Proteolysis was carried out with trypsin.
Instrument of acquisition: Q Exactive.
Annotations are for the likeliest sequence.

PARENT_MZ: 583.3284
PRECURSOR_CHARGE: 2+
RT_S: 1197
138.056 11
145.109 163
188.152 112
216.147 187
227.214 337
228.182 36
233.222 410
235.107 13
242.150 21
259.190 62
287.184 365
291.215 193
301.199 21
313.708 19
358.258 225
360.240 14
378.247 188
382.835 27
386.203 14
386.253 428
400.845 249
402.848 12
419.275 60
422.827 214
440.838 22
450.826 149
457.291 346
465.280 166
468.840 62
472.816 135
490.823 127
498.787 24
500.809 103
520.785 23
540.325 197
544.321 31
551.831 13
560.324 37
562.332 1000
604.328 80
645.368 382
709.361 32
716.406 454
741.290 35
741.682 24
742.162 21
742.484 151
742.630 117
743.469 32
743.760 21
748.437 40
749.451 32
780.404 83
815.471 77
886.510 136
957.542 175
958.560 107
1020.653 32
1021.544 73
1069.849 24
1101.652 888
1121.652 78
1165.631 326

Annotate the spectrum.
y_1+ +K[iTRAQ4plex] 291.215 | y_2+ +S 378.247 | y_3+ +S 465.280 | y_4+ +P 562.332 | y_5+ +M[Oxidation] 709.361 | y_6+ +A 780.404 | b_1+ +[iTRAQ4plex]-A 216.147 | b_2+ +A 287.184 | b_3+ +V 386.253 | b_4+ +A 457.291 | b_5+ +M[Oxidation] 604.328 | y_2-H2O+ 360.240 | y_4-H2O+ 544.321 | y_5-CH4SO+ 645.368 | y_6-CH4SO+ 716.406 | y_7-CH4SO+ 815.471 | y_8-CH4SO+ 886.510 | b_5-CH4SO+ 540.325 | a_1+ 188.152 | a_2+ 259.190 | a_3+ 358.258 | int AVA 242.150 | cleaved tag 145.109

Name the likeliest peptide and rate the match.
1. [iTRAQ4plex]-AAVAM[Oxidation]PSSK[iTRAQ4plex] (confidence 0.99)